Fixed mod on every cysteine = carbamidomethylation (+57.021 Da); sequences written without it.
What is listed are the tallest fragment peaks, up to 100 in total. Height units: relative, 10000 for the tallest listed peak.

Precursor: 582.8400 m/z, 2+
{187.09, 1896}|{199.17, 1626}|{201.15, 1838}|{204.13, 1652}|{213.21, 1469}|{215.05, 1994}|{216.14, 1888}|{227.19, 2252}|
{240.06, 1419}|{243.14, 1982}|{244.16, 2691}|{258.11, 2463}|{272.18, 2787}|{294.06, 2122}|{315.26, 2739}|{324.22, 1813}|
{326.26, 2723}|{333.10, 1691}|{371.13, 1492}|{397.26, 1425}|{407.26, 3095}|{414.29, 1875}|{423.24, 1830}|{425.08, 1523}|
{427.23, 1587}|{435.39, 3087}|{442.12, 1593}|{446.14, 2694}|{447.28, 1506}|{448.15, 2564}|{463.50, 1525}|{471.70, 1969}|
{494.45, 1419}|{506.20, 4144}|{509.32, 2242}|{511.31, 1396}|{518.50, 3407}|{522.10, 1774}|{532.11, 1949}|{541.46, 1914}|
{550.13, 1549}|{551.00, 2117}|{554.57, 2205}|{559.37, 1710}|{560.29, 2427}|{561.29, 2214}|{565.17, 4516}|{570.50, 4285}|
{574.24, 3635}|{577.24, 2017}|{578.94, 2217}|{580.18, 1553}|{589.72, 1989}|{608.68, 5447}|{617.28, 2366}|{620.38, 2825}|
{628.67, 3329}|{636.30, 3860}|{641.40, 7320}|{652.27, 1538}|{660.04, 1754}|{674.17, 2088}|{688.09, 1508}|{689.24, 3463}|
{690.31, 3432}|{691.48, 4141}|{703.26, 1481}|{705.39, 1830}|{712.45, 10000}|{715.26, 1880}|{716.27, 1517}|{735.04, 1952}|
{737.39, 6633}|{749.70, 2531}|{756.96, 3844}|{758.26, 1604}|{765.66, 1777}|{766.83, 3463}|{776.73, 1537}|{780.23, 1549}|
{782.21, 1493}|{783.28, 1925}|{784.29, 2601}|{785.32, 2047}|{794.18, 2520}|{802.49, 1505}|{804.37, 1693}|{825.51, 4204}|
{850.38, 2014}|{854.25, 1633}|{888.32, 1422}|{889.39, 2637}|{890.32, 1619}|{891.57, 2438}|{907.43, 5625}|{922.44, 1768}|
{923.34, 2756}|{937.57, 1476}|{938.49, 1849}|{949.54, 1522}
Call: EPILAAQAVPR (near certain)
Modified residues: none; Mass error: -0.7 ppm; Share of listed intensity explained: 17%; Measured neutral mass: 1163.665 Da; Order not fixed by the main ion series: Q7-V9, P10-R11
Assignments: y7 (712.45) | y6 (641.40) | y5 (570.50) | y8 (825.51) | precursor-H2O 2+ (574.24) | y10 2+ (518.50) | y2 (272.18) | b2 (227.19) | b7-H2O (705.39) | a2 (199.17)

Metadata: The biological material was derived from Mus musculus. The study asks which proteins the TP53 target E3 ubiquitin ligase RNF144B controls during suppression of transformation. Oncogene-expressing (E1A and HRas G12V) mouse embryonic fibroblasts carrying a control shRNA against Renilla luciferase or an shRNA against Rnf144b were compared by label-free steady-state proteomics in three biological replicates each. Recorded for this sample: material: oncogene-expressing (E1A, HRas G12V) mouse embryonic fibroblasts; genotype: Rnf144b knockdown (shRNA); medium: DMEM with 10% FBS. The peptides result from digestion with trypsin. Peptides were fragmented with HCD and the spectra were recorded on Orbitrap Eclipse. MS2 resolution: low (0.5 m/z tolerance).